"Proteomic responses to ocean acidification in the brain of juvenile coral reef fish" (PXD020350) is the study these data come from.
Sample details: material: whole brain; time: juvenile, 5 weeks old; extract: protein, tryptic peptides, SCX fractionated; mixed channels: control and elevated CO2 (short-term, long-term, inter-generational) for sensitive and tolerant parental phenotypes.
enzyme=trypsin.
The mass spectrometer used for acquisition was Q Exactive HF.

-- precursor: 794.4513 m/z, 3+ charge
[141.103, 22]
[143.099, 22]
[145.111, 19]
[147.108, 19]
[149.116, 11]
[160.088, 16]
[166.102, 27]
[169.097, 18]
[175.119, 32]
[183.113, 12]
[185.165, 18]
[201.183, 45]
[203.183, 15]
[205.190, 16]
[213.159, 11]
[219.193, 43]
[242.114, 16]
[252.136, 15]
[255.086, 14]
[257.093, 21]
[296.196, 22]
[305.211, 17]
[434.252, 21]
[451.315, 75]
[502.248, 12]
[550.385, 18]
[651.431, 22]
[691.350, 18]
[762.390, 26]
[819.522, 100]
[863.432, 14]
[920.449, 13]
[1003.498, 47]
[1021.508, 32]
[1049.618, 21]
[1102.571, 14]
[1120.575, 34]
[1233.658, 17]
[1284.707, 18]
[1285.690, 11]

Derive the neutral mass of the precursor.
From (m/z − 1.00728) × 3 we get 2380.332 Da.

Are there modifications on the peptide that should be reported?
Yes, an iTRAQ 8-plex tag on the N-terminus and an iTRAQ 8-plex tag on K18.

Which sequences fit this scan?
(itraq8)-EAGEATGTVLVTEPATVK(itraq8) (confidence 99%)

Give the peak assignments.
451.315 [y(1)], 550.385 [y(2)], 651.431 [y(3)], 819.522 [y(5)], 1049.618 [y(7)], 434.252 [b(1)], 691.350 [b(4)], 762.390 [b(5)], 863.432 [b(6)], 920.449 [b(7)], 1021.508 [b(8)], 1120.575 [b(9)], 1233.658 [b(10)], 1003.498 [b(8)-H2O], 1102.571 [b(9)-H2O], 141.103 [PA-CO internal], 169.097 [PA internal], 185.165 [VL-CO internal], 213.159 [VL internal], 305.211 [intact tag]

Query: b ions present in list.
b1, b4, b5, b6, b7, b8, b9 and b10.

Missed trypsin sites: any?
No missed sites.

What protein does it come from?
2',3'-cyclic-nucleotide 3'-phosphodiesterase (A0A3Q1FJT3), residues 186 to 203; the same sequence is also encoded elsewhere (other genes: 2).

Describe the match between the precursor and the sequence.
We calculate m/z 794.4510, so the error is +0.4 ppm.